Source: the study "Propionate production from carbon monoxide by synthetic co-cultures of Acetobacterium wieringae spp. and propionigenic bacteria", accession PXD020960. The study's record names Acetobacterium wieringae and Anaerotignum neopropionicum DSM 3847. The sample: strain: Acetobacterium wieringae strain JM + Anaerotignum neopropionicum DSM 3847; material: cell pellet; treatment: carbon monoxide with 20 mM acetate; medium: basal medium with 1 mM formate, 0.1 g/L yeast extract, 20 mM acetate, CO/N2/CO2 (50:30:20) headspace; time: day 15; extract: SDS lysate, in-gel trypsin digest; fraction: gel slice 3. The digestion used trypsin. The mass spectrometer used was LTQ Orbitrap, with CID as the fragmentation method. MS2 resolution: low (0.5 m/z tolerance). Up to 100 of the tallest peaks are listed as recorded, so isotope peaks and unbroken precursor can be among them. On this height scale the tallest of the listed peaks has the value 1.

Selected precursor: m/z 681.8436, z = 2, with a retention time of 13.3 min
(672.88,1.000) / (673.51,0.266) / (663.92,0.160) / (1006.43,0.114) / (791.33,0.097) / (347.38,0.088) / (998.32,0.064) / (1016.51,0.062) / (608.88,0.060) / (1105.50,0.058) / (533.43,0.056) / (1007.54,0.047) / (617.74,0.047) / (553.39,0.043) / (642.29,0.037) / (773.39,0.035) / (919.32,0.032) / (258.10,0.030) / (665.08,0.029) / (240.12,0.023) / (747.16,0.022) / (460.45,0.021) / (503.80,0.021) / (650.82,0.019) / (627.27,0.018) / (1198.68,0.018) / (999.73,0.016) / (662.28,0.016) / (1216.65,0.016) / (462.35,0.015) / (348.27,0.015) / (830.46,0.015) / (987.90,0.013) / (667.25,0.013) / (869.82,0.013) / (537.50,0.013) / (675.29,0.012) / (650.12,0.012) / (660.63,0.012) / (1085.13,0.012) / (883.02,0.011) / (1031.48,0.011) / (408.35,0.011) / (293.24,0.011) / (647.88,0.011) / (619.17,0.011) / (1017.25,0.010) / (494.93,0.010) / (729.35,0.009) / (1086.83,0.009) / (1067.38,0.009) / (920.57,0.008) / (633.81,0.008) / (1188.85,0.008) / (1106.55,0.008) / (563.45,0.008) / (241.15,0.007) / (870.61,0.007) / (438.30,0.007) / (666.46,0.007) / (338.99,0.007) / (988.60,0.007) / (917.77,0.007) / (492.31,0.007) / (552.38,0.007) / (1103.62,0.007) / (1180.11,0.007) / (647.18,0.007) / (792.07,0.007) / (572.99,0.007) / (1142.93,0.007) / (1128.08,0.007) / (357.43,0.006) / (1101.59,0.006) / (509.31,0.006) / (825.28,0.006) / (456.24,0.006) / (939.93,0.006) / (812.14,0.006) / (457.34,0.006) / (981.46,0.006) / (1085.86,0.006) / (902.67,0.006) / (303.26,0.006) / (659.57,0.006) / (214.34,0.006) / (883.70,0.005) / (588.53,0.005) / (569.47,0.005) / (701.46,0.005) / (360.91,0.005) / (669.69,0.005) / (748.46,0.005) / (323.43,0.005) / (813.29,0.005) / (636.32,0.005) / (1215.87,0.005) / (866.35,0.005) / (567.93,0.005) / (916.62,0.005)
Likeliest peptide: EQVSKEEADSIK
Conf.: 99%
PTMs: none | Molecular formula: C56H95N15O24 | Monoisotopic mass: 1361.6674 Da | Mass error: +3.8 ppm | Bonds covered: 6 of 11 | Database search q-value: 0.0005 | Protein match: Large ribosomal subunit protein bL12 (rplL, A0A136WBP3) | Residues: 98-109 | Taxon: Anaerotignum neopropionicum | Order not fixed by the main ion series: E1-Q2, A8-D9, S10-K12
Fragment assignments: {"347.38": "y3", "533.43": "y5", "791.33": "y7", "919.32": "y8", "460.45": "y8^2", "1006.43": "y9", "503.80": "y9^2", "1105.50": "y10", "553.39": "y10^2", "258.10": "b2", "1016.51": "b9", "773.39": "y7-H2O", "240.12": "b2-H2O", "998.32": "b9-H2O", "672.88": "parent-H2O^2", "1007.54": "y9 iso1", "1106.55": "y10 iso1"}